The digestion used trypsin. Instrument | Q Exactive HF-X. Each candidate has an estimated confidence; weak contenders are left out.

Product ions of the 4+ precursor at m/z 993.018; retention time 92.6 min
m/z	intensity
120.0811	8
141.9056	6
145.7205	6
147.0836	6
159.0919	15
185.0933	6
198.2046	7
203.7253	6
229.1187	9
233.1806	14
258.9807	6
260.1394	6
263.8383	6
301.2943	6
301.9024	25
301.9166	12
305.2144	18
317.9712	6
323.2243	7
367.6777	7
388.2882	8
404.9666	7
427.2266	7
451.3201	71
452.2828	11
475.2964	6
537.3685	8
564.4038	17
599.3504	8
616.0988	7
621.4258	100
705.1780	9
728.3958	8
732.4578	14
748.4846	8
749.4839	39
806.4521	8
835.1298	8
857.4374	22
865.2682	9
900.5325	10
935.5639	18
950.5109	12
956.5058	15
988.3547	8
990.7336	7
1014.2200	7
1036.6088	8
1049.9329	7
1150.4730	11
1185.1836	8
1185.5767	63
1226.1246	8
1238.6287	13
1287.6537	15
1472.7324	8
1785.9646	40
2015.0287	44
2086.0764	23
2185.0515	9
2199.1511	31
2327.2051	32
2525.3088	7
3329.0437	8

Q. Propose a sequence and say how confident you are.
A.
1) [TMTpro]-FFEEVNDPAK[TMTpro]NDALEM[Oxidation]VEETTWQGLK[TMTpro] (confidence 0.99)

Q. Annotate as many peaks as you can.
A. 120.0811 -> Imm-F, 159.0919 -> Imm-W, 229.1187 -> EV internal, 305.2144 -> tag ion, 451.3201 -> y(1)+, 452.2828 -> b(1)+, 564.4038 -> y(2)+, 599.3504 -> b(2)+, 621.4258 -> y(3)+, 728.3958 -> b(3)+, 732.4578 -> y(4)-NH3+, 749.4839 -> y(4)+, 857.4374 -> b(4)+, 935.5639 -> y(5)+, 950.5109 -> b(11)++, 956.5058 -> b(5)+, 1036.6088 -> y(6)+, 1185.5767 -> b(7)+, 1287.6537 -> b(17)++, 1785.9646 -> b(10)+, 2015.0287 -> b(12)+, 2086.0764 -> b(13)+, 2199.1511 -> b(14)+